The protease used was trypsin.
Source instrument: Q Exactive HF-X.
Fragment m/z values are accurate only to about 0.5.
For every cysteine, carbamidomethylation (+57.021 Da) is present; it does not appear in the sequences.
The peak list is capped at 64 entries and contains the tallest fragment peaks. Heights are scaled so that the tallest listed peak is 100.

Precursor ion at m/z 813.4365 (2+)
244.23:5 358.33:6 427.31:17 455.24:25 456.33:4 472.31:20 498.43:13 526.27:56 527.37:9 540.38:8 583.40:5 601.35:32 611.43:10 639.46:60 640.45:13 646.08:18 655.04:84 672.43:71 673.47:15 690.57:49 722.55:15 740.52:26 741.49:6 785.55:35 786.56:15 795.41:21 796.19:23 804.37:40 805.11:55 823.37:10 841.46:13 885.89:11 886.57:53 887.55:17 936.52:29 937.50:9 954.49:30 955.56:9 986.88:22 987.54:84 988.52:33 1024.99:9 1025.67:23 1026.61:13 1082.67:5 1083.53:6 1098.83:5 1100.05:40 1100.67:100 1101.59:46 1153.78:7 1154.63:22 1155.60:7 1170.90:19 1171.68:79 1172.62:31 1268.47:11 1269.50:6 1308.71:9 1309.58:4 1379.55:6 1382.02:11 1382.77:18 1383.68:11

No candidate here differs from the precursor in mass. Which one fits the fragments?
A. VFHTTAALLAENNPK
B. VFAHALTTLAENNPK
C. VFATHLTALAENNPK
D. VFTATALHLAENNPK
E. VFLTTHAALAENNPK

Option B, VFAHALTTLAENNPK. Matched fragment ions of the b and y series: 15 for A, 24 for B, 17 for C, 16 for D and 16 for E.

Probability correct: 99%
Ion assignments: 244.23: y2; 358.33: y3; 472.31: y4; 601.35: y5; 672.43: y6; 785.55: y7; 886.57: y8; 987.54: y9; 1100.67: y10; 1171.68: y11; 1308.71: y12; 655.04: y12++; 690.57: y13++; 526.27: b5; 639.46: b6; 740.52: b7; 841.46: b8; 954.49: b9; 1025.67: b10; 1382.77: b13; 583.40: y5-H2O; 1082.67: y10-H2O; 1083.53: y10-NH3; 1153.78: y11-H2O; 646.08: y12-H2O++; 722.55: b7-H2O; 936.52: b9-H2O; 427.31: a4; 498.43: a5; 611.43: a6; 455.24: b4 or y4-NH3; 1154.63: b11 or y11-NH3; 804.37: parent-H2O++; 527.37: b5 isotope; 640.45: b6 isotope; 673.47: y6 isotope; 741.49: b7 isotope; 786.56: y7 isotope; 887.55: y8 isotope; 937.50: b9-H2O isotope; 955.56: b9 isotope; 988.52: y9 isotope; 1026.61: b10 isotope; 1101.59: y10 isotope; 1172.62: y11 isotope; 1309.58: y12 isotope; 1383.68: b13 isotope